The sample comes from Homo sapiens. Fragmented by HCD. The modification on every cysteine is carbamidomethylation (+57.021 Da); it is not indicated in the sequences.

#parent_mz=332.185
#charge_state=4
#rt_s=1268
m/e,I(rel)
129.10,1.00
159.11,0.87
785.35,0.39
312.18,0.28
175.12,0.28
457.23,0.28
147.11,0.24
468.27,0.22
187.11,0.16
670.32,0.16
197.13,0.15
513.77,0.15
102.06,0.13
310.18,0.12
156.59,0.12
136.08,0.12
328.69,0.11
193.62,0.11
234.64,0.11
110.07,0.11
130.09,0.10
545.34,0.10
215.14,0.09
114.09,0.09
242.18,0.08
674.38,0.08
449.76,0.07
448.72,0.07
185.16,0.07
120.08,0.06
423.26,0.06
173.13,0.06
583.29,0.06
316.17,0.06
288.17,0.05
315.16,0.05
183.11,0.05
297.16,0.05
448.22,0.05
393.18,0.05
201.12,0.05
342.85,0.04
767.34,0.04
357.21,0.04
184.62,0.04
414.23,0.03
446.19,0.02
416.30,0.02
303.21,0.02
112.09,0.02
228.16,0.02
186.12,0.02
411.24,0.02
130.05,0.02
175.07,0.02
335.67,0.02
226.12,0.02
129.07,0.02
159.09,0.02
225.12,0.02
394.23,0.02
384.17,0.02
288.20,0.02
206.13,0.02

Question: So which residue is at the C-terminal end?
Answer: Arginine, i.e. R.

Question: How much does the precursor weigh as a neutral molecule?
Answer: The m/z less the proton mass (1.00728), all multiplied by 4, is 1324.711 Da.

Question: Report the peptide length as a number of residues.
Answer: Peptide length = 12 residues.

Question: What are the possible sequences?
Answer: LSVLKDSDGVHR (0.99)

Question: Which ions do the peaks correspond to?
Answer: 175.12 y1+, 312.18 y2+, 156.59 y2++, 411.24 y3+, 206.13 y3++, 468.27 y4+, 234.64 y4++, 583.29 y5+, 670.32 y6+, 335.67 y6++, 785.35 y7+, 393.18 y7++, 457.23 y8++, 513.77 y9++, 342.85 y9+++, 201.12 b2+, 767.34 y7-H2O+, 384.17 y7-H2O++, 448.22 y8-H2O++, 448.72 y8-NH3++, 183.11 b2-H2O+, 173.13 a2+, 357.21 internal-LKD, 446.19 internal-KDSD, 110.07 imm H, 112.09 imm R-NH3

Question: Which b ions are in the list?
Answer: b2.